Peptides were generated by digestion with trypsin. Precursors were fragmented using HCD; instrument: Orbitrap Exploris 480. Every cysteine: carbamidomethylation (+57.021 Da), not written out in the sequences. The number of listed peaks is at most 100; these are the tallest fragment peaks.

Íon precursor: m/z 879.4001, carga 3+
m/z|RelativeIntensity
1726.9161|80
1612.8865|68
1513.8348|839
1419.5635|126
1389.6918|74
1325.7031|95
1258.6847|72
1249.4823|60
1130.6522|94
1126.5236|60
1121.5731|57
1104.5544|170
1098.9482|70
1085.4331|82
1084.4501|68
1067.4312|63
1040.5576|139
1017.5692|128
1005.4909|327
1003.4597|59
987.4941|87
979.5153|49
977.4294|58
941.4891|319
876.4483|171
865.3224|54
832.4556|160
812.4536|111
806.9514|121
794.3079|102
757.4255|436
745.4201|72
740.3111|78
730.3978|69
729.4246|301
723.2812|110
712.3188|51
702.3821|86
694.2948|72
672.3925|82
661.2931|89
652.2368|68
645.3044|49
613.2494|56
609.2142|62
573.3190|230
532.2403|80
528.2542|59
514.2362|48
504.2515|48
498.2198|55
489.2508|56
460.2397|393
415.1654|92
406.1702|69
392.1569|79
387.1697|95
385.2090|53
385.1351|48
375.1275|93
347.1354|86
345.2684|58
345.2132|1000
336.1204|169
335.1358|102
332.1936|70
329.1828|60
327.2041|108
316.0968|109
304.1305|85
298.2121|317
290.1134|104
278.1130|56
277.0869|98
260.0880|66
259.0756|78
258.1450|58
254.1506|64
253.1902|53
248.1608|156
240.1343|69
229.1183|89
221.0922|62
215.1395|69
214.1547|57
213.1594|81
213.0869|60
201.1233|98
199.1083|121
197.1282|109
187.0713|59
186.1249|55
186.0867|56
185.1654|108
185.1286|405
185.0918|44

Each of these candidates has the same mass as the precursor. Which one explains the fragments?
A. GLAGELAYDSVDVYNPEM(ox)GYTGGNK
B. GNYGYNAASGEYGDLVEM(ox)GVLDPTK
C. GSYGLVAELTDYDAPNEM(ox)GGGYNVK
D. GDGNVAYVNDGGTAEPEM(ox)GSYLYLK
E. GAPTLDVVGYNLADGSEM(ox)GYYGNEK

The answer is B. b and y ions matched to peaks: 0 for A, 11 for B, 0 for C, 0 for D and 1 for E.

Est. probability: 0.98
Ion assignments:
248.1608,y2
304.1305,internal-M(ox)GV
327.2041,y3-H2O
335.1358,b3
336.1204,internal-YGD
345.2132,y3
375.1275,b4-NH3
385.2090,internal-GDLV
392.1569,b4
406.1702,internal-GYNA
460.2397,y4
573.3190,y5
652.2368,b6-NH3
672.3925,y6
794.3079,b8-NH3
812.4536,y8-CH4SO
876.4483,y8
941.4891,y9-CH4SO
1005.4909,y9
1040.5576,y10-CH4SO
1104.5544,y10
1325.7031,y13-CH4SO
1389.6918,y13